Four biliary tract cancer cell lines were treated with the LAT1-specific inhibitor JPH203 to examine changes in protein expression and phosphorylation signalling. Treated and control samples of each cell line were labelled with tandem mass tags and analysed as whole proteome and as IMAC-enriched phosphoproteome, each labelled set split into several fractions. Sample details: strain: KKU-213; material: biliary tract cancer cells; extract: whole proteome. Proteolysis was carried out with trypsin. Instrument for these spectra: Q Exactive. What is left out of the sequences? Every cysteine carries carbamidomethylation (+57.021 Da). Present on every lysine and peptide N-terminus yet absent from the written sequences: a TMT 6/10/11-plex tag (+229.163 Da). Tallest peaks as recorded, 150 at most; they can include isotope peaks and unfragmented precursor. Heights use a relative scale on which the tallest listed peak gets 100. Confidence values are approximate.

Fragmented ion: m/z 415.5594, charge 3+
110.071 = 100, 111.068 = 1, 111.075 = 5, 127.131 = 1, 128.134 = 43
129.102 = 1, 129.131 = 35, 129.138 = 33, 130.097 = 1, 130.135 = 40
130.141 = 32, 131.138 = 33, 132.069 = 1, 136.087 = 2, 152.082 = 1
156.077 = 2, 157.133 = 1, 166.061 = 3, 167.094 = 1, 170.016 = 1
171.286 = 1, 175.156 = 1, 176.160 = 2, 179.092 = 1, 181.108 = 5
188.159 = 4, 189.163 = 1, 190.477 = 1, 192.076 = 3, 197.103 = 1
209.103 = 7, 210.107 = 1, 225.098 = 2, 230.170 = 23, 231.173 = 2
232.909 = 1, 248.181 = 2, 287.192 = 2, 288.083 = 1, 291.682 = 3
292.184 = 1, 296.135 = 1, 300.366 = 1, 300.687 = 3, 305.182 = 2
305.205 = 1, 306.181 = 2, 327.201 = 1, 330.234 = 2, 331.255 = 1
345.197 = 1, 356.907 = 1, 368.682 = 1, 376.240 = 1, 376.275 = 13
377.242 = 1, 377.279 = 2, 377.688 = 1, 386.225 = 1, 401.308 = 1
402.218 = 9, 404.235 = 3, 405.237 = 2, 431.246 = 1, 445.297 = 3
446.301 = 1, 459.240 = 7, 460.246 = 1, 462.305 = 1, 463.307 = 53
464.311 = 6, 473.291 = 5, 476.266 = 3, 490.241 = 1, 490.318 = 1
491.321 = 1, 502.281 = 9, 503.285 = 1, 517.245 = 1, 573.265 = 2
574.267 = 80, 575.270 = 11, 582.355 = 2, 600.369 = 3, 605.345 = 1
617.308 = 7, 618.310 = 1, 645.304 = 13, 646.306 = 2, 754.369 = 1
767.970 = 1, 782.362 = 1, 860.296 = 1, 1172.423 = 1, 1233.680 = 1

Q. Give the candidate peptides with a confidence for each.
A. GDGN[+0.9840]AHSK (very strong)

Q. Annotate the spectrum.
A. {"376.275": "y1", "463.307": "y2", "600.369": "y3", "300.687": "y3++", "287.192": "b1", "402.218": "b2", "459.240": "b3", "574.267": "b4", "645.304": "b5", "782.362": "b6", "445.297": "y2-H2O", "582.355": "y3-H2O", "291.682": "y3-H2O++", "327.201": "y4-H2O++", "431.246": "a3", "617.308": "a5", "754.369": "a6", "181.108": "internal AH-CO", "197.103": "internal HS-CO", "209.103": "internal AH", "225.098": "internal HS", "288.083": "internal DGN[+0.9840]", "296.135": "internal AHS", "110.071": "H immonium", "230.170": "intact tag", "127.131": "tag reporter", "128.134": "tag reporter", "129.131": "tag reporter", "129.138": "tag reporter", "130.135": "tag reporter", "130.141": "tag reporter", "131.138": "tag reporter", "111.075": "H immonium isotope", "210.107": "internal AH isotope", "231.173": "intact tag isotope", "292.184": "y3-H2O++ isotope", "377.279": "y1 isotope", "446.301": "y2-H2O isotope", "460.246": "b3 isotope", "464.311": "y2 isotope", "575.270": "b4 isotope", "618.310": "a5 isotope", "646.306": "b5 isotope"}

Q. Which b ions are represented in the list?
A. b1, b2, b3, b4, b5 and b6.

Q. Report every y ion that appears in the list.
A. y1, y2 and y3.

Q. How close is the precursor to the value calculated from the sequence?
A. A theoretical m/z of 415.5594 puts the error at +0.1 ppm.